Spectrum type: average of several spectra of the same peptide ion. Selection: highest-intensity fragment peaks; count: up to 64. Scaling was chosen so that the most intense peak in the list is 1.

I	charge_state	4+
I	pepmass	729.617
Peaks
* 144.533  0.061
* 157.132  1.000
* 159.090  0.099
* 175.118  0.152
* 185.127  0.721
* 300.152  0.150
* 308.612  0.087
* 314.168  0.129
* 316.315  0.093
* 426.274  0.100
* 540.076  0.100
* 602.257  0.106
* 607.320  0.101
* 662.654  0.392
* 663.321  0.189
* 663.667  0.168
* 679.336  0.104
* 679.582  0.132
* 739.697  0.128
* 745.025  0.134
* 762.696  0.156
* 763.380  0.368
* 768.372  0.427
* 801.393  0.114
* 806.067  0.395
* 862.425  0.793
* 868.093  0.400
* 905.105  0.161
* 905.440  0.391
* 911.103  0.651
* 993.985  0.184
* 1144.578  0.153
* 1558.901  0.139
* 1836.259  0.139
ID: ALEW[Oxidation]LADIWWDDKKHYNPSLKDR, probability 0.15; or ALEWLADIW[Oxidation]WDDKKHYNPSLKDR, probability 0.15; or ALEWLADIWW[Oxidation]DDKKHYNPSLKDR, probability 0.15; or ALEWLADIWWDDKKH[Oxidation]YNPSLKDR, probability 0.10
Peak labels under the best match:
m/z 175.118: y1
m/z 663.321: y15^3
m/z 868.093: y20^3
m/z 911.103: y21^3
m/z 185.127: b2
m/z 314.168: b3
m/z 157.132: a2
m/z 300.152: int LAD
m/z 426.274: int PSLK
m/z 159.090: Imm-W

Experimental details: Fragmented using HCD.